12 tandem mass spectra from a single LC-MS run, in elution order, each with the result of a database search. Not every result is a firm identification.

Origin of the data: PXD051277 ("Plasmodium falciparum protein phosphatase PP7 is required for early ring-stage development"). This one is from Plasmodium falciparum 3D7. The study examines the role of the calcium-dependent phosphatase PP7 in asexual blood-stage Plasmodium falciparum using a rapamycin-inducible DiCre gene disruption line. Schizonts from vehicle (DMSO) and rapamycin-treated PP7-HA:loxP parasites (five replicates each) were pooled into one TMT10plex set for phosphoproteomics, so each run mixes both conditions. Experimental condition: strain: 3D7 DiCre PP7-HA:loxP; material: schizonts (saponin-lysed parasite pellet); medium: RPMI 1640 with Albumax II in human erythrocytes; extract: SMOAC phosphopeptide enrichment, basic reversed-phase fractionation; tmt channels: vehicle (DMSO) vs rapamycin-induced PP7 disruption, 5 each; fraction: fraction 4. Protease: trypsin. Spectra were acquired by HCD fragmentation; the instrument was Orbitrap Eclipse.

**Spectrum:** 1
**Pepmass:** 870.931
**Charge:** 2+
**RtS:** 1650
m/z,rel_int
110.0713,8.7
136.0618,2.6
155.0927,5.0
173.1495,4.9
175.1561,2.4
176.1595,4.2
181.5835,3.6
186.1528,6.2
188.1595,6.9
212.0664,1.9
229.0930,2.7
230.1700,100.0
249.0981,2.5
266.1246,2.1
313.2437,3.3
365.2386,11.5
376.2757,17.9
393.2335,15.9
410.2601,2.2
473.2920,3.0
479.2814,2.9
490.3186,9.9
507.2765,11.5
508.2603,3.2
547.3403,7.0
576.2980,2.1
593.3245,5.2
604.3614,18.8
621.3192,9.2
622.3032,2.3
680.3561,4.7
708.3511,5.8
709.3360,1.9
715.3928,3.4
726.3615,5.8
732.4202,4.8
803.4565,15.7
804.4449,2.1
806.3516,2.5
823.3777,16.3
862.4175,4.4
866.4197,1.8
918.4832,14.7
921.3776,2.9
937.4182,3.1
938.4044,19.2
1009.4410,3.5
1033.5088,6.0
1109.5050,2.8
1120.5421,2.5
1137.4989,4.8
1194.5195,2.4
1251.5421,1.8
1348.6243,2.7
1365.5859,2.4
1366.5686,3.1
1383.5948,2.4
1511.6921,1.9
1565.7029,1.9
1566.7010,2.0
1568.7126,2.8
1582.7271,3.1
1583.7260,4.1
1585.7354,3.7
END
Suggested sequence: (tmt)-YNNSN(deam)DAQGGNK(tmt) [firm, 99%]
Formula: C66[13C]8H115N19[15N]2O27
Calculated mass: 1739.8480 Da
Matched peaks:
- NN internal, 229.0930
- cleaved tag, 230.1700
- a1, 365.2386
- y1, 376.2757
- b1, 393.2335
- y2-NH3, 473.2920
- a2, 479.2814
- y2, 490.3186
- b2, 507.2765
- y3, 547.3403
- a3, 593.3245
- y4, 604.3614
- b3, 621.3192
- a4, 680.3561
- b4, 708.3511
- y5-NH3, 715.3928
- y5, 732.4202
- y6, 803.4565
- b5-NH3, 806.3516
- b5, 823.3777
- p-NH3++, 862.4175
- y7, 918.4832
- b6-NH3, 921.3776
- b6, 938.4044
- b7, 1009.4410
- y8, 1033.5088
- a8, 1109.5050
- y9, 1120.5421
- b8, 1137.4989
- b9, 1194.5195
- b10, 1251.5421
- y11, 1348.6243
- b11, 1365.5859

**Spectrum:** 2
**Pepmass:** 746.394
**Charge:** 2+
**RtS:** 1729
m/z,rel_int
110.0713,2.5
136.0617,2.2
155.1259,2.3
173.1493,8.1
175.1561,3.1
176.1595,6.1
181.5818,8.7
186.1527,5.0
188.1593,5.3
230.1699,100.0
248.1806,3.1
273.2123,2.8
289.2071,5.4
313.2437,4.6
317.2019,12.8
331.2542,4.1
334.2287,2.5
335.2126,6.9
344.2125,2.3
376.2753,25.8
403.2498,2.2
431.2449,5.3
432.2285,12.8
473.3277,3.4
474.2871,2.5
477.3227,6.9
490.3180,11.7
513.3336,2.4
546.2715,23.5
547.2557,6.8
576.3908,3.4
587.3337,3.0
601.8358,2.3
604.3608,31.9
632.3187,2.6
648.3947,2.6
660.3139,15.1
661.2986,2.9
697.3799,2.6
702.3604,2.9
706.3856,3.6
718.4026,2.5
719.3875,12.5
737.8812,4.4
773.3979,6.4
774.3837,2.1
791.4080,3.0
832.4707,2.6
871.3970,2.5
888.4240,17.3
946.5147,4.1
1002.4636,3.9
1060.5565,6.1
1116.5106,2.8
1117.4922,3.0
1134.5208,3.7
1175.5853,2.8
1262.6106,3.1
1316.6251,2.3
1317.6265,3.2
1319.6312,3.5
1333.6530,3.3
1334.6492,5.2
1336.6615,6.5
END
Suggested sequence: (tmt)-SNDNLN(deam)NNK(tmt) [firm, 99%]
Formula: C55[13C]8H104N16[15N]2O23
Calculated mass: 1490.7731 Da
Matched peaks:
- cleaved tag, 230.1699
- a1, 289.2071
- b1, 317.2019
- y1, 376.2753
- a2, 403.2498
- b2, 431.2449
- y2, 490.3180
- b3, 546.2715
- y3-NH3, 587.3337
- y3, 604.3608
- a4, 632.3187
- b4, 660.3139
- y4-NH3, 702.3604
- y4, 719.3875
- p-NH3++, 737.8812
- b5, 773.3979
- y5, 832.4707
- b6-NH3, 871.3970
- b6, 888.4240
- y6, 946.5147
- b7, 1002.4636
- b8, 1116.5106
- y8, 1175.5853

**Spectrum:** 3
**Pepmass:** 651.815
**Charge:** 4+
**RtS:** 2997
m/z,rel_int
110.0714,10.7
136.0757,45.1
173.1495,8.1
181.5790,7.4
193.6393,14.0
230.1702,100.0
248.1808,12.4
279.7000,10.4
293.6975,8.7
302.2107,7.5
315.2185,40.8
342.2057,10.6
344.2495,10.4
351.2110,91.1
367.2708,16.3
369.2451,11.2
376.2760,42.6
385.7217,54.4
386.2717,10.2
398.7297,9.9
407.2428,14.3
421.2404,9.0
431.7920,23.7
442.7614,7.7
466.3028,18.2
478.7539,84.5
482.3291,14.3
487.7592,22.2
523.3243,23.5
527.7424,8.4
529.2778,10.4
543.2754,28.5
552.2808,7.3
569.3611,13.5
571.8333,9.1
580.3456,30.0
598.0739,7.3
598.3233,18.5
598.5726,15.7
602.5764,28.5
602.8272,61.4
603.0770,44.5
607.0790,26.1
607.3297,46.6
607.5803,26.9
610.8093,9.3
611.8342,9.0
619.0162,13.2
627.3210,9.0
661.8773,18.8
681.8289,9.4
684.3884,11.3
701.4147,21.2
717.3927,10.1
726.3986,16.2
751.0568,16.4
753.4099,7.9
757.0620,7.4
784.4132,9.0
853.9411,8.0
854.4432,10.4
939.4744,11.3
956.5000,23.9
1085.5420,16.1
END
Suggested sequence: (tmt)-RISDS(ph)ADEYNNS(ph)EK(tmt)K(tmt) at M+1 [firm, 99%]
Formula: C95[13C]12H176N25[15N]3O42P2
Calculated mass: 2602.2286 Da
Matched peaks:
- immonium Y, 136.0757
- b1++, 193.6393
- cleaved tag, 230.1702
- b3++, 293.6975
- b4-H2O++, 342.2057
- b4++, 351.2110
- y2++, 367.2708
- y1, 376.2760
- b5-H3PO4++, 385.7217
- b1, 386.2717
- b6-H3PO4++, 421.2404
- y3++, 431.7920
- y4-H3PO4++, 466.3028
- b7-H3PO4++, 478.7539
- b2-NH3, 482.3291
- y5-H3PO4++, 523.3243
- b7++, 527.7424
- b8-H3PO4++, 543.2754
- b3-NH3, 569.3611
- y6-H3PO4++, 580.3456
- y7-H3PO4++, 661.8773
- b10-H3PO4++, 681.8289
- b4-NH3, 684.3884
- b4, 701.4147
- y8-H3PO4++, 726.3986
- b7-H3PO4, 956.5000
- b8-H3PO4, 1085.5420

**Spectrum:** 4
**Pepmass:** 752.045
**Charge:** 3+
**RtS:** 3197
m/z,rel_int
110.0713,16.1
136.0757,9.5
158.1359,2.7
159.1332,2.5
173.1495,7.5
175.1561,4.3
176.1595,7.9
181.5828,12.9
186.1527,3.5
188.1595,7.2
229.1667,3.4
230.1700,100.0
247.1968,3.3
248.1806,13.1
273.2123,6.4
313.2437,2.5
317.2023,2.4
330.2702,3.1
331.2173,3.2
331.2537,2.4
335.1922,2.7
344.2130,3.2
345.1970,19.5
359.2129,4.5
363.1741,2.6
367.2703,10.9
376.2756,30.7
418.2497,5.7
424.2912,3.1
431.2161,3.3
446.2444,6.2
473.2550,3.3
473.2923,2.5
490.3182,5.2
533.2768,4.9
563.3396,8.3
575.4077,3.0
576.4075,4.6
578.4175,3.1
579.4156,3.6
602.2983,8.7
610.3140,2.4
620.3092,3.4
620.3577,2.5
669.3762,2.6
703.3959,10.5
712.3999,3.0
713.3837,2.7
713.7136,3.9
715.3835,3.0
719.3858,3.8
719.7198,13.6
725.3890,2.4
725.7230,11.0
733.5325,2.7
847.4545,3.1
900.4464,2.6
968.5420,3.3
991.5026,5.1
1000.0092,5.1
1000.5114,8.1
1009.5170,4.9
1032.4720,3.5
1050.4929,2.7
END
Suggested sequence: (tmt)-DTSSIS(ph)N(deam)DYNNK(tmt)K(tmt) [tentative, 55%]; alternatively (tmt)-DTSSIS(ph)NDYN(deam)NK(tmt)K(tmt) [speculative, 5%]
Matched peaks (top candidate):
- immonium Y, 136.0757
- cleaved tag, 230.1700
- a1, 317.2023
- b1, 345.1970
- y2++, 367.2703
- y1, 376.2756
- a2, 418.2497
- y3++, 424.2912
- b2, 446.2444
- b3, 533.2768
- b4-H2O, 602.2983
- b4, 620.3092
- y6++, 620.3577
- b5-H2O, 715.3835
- p-H3PO4+++, 719.3858
- y2, 733.5325
- b8-H3PO4, 1032.4720

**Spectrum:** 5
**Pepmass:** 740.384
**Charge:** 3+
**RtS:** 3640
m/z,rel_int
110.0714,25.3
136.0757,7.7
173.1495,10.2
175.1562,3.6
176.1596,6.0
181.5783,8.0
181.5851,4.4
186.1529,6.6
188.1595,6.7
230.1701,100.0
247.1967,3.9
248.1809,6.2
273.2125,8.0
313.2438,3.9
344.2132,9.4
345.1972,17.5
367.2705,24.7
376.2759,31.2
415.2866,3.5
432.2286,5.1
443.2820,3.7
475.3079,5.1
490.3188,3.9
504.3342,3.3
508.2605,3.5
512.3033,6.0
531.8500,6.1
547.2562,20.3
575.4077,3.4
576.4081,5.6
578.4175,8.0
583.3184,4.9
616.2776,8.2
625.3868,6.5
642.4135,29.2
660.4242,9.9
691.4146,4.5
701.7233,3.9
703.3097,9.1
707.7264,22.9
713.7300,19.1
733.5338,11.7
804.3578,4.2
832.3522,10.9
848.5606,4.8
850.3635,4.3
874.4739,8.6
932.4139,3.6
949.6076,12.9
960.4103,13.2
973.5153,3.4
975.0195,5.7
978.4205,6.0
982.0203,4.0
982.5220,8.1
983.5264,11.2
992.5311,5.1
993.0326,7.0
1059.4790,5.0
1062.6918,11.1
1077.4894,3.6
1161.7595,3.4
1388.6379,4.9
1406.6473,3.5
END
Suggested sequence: (tmt)-DSDSSEQVLT(ph)N(deam)K(tmt)K(tmt) [good, 90%]
Formula: C82[13C]12H159N19[15N]3O36P
Calculated mass: 2218.1339 Da
Matched peaks:
- cleaved tag, 230.1701
- b1, 345.1972
- y2++, 367.2705
- y1, 376.2759
- b2, 432.2286
- b3, 547.2562
- b4-H2O, 616.2776
- b5-H2O, 703.3097
- p-H3PO4+++, 707.7264
- y2, 733.5338
- b6-H2O, 832.3522
- y3, 848.5606
- b6, 850.3635
- b7-H2O, 960.4103
- b7, 978.4205
- b8-H2O, 1059.4790
- b8, 1077.4894
- b11-H3PO4, 1388.6379

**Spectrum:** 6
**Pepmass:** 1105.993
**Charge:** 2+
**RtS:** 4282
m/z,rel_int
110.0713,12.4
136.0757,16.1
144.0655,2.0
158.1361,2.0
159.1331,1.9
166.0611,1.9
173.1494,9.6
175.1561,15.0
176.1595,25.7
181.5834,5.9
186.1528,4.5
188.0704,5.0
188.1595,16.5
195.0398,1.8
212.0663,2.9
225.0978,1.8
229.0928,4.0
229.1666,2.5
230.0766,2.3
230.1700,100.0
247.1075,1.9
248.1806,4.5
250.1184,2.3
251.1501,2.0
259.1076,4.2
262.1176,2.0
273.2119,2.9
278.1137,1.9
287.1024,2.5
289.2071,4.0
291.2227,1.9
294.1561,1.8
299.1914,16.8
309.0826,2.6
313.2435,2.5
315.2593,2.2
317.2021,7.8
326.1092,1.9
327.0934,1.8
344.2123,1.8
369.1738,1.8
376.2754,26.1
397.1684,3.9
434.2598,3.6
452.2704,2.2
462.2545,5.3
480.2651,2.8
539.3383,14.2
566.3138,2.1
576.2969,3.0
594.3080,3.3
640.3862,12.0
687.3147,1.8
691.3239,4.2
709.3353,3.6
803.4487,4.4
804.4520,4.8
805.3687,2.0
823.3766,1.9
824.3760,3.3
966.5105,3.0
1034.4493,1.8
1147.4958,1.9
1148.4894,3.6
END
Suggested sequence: (tmt)-SYNNNNNNY(ph)YTYK(tmt) at M+1 [fair, 65%]
Matched peaks:
- immonium Y, 136.0757
- cleaved tag, 230.1700
- a1, 289.2071
- b1, 317.2021
- y1, 376.2754
- a2, 452.2704
- b2-H2O, 462.2545
- b2, 480.2651
- y2, 539.3383
- a3, 566.3138
- b3-H2O, 576.2969
- b3, 594.3080
- y3, 640.3862
- b4-NH3, 691.3239
- y4, 803.4487
- y4 M+1, 804.4520
- b5-NH3, 805.3687
- b8-NH3, 1147.4958
- b8-NH3 M+1, 1148.4894

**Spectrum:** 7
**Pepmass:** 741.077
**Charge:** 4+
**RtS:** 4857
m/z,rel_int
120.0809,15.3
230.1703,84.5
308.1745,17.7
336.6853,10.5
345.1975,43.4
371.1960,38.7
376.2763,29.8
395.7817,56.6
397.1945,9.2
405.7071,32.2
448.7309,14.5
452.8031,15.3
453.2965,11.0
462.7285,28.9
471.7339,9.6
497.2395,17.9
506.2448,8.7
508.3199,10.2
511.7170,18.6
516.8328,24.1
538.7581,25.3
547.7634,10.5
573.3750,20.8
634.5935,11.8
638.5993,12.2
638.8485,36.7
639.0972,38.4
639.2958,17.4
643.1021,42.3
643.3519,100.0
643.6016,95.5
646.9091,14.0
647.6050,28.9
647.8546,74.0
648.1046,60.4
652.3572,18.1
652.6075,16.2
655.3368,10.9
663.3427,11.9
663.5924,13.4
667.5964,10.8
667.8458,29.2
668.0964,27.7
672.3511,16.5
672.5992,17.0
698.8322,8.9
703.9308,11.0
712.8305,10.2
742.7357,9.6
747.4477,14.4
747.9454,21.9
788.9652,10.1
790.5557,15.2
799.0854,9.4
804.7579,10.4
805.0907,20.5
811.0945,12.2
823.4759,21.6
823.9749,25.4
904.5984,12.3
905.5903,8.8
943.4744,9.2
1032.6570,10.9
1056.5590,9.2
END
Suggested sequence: (tmt)-DNRGS(ph)S(ph)NS(ph)T(ph)SNFIQNGK(tmt)K(tmt) [tentative, 55%]; alternatively (tmt)-DNRGS(ph)S(ph)NS(ph)TS(ph)NFIQNGK(tmt)K(tmt) [speculative, 35%]; alternatively (tmt)-DNRGS(ph)SNS(ph)T(ph)S(ph)NFIQNGK(tmt)K(tmt) [speculative, 5%]
Too few site-determining ions to place the modification firmly.
Matched peaks (top candidate):
- immonium F, 120.0809
- cleaved tag, 230.1703
- b3++, 308.1745
- b4++, 336.6853
- b1, 345.1975
- b5-H3PO4++, 371.1960
- y1, 376.2763
- y3++, 395.7817
- y4++, 452.8031
- y5-NH3++, 508.3199
- b7-H3PO4++, 511.7170
- y5++, 516.8328
- y6++, 573.3750
- y7++, 646.9091
- b4-NH3, 655.3368
- y8++, 703.9308
- y9++, 747.4477
- y9++ M+1, 747.9454
- y10-H3PO4++, 788.9652
- y3, 790.5557
- y4, 904.5984
- y5, 1032.6570

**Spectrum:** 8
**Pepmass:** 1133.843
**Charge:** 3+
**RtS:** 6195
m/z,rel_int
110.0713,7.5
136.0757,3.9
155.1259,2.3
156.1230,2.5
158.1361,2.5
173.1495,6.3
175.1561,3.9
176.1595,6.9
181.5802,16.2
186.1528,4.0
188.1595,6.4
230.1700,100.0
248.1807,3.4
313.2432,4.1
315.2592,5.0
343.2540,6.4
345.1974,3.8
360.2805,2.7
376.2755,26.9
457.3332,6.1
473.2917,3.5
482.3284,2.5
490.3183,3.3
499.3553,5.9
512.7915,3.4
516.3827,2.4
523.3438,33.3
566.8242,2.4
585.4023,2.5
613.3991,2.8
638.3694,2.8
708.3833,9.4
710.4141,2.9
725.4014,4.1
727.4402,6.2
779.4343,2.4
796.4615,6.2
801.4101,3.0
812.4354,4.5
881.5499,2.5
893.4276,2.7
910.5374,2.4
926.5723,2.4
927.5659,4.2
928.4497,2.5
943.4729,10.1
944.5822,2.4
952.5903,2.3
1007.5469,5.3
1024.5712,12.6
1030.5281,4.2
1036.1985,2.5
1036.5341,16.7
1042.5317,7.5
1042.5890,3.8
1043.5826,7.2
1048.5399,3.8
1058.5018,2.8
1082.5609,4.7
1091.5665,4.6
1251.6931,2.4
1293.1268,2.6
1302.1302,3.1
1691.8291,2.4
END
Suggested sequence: (tmt)-LRNNS(ph)LDINS(ph)GES(ph)DK(tmt)DMSSDFK(tmt) [firm, 99%]
Formula: C124[13C]12H225N33[15N]3O56P3S
Calculated mass: 3398.5112 Da
Matched peaks:
- cleaved tag, 230.1700
- a1, 315.2592
- b1, 343.2540
- y1, 376.2755
- b2-NH3, 482.3284
- b2, 499.3553
- b7-H3PO4++, 512.7915
- y2, 523.3438
- a3, 585.4023
- b3, 613.3991
- y3, 638.3694
- y8++, 708.3833
- b4-NH3, 710.4141
- y4, 725.4014
- b4, 727.4402
- b5-H3PO4, 796.4615
- y5, 812.4354
- y6, 943.4729
- b7-H3PO4, 1024.5712
- y7, 1058.5018
- b9-H3PO4, 1251.6931

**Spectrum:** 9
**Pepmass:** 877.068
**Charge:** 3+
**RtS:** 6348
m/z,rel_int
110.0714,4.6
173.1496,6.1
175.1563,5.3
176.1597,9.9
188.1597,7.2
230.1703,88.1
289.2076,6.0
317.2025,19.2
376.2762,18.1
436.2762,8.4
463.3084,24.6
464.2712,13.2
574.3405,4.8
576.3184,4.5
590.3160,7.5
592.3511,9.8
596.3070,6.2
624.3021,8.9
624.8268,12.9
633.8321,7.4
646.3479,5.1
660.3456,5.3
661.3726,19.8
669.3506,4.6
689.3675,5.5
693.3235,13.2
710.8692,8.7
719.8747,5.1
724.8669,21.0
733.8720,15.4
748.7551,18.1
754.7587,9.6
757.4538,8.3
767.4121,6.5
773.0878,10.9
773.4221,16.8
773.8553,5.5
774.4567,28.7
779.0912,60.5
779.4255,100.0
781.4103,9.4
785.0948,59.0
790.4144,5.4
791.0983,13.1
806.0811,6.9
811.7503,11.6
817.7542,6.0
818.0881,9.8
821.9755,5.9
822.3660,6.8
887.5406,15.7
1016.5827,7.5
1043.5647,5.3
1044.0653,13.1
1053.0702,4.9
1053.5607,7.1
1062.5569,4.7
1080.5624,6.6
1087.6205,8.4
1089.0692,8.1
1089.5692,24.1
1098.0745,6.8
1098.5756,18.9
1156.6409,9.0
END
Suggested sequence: not identified

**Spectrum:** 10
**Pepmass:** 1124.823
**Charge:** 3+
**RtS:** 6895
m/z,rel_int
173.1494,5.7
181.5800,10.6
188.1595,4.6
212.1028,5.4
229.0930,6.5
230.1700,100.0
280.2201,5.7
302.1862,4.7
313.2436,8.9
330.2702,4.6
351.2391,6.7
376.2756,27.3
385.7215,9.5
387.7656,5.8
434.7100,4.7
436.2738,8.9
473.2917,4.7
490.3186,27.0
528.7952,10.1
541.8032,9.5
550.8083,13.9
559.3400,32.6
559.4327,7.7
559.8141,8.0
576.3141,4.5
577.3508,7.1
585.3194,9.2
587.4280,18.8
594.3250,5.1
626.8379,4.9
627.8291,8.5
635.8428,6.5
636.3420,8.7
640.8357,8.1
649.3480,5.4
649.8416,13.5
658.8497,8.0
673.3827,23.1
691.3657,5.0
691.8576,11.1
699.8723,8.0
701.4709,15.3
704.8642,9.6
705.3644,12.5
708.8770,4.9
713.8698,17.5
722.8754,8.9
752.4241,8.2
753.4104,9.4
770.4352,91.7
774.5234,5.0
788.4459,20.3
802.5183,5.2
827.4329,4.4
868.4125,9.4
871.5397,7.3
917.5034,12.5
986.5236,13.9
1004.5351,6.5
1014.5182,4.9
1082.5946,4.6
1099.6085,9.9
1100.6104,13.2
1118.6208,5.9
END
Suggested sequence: not identified

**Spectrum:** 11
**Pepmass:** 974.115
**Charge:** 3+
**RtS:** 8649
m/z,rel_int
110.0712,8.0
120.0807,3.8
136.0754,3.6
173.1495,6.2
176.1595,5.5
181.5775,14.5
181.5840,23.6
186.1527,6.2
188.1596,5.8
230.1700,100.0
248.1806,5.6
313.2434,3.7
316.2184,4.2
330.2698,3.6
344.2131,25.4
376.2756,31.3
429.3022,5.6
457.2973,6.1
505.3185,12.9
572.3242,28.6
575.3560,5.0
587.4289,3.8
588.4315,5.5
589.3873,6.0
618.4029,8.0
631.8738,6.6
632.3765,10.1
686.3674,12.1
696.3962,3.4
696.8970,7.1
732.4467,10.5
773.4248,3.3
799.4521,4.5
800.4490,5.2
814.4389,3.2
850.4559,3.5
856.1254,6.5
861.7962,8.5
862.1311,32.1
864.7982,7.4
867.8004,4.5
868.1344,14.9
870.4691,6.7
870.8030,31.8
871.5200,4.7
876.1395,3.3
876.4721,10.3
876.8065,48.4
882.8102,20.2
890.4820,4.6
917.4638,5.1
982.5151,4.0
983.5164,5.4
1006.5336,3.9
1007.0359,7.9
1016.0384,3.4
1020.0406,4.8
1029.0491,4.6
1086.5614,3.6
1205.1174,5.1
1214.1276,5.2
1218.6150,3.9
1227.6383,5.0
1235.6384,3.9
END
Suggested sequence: (tmt)-NLDNIS(ph)NT(ph)S(ph)TENFLRNIEK(tmt) [speculative, 35%]; alternatively (tmt)-NLDNIS(ph)NTS(ph)T(ph)ENFLRNIEK(tmt) [speculative, 30%]; alternatively (tmt)-NLDNIS(ph)NT(ph)ST(ph)ENFLRNIEK(tmt) [speculative, 20%]; alternatively (tmt)-NLDNISNT(ph)S(ph)T(ph)ENFLRNIEK(tmt) [speculative, 10%]
Too few site-determining ions to place the modification firmly.
Matched peaks (top candidate):
- immonium F, 120.0807
- cleaved tag, 230.1700
- a1, 316.2184
- b1, 344.2131
- y1, 376.2756
- a2, 429.3022
- b2, 457.2973
- y2, 505.3185
- b3, 572.3242
- y3, 618.4029
- y8++, 631.8738
- y8++ M+1, 632.3765
- b4, 686.3674
- y9++, 696.3962
- y4, 732.4467
- b5, 799.4521
- y5-NH3, 871.5200
- b7-H3PO4, 982.5151

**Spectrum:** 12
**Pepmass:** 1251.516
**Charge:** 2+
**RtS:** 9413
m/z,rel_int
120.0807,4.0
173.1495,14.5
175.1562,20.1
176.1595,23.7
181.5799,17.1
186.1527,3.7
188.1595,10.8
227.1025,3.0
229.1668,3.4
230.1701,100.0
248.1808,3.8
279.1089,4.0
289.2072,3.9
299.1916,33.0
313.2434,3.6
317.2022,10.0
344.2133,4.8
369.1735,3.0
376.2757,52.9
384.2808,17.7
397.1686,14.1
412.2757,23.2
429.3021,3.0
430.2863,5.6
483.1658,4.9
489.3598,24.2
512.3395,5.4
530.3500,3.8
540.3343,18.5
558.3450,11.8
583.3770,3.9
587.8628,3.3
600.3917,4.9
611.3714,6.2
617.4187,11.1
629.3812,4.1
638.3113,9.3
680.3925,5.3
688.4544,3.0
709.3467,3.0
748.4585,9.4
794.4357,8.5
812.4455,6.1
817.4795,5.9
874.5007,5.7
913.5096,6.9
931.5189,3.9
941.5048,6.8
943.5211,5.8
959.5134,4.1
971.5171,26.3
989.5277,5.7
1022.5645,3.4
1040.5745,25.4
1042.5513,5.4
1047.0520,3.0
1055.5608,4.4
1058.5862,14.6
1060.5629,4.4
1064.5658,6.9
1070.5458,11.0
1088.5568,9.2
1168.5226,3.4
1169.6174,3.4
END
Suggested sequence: no reliable match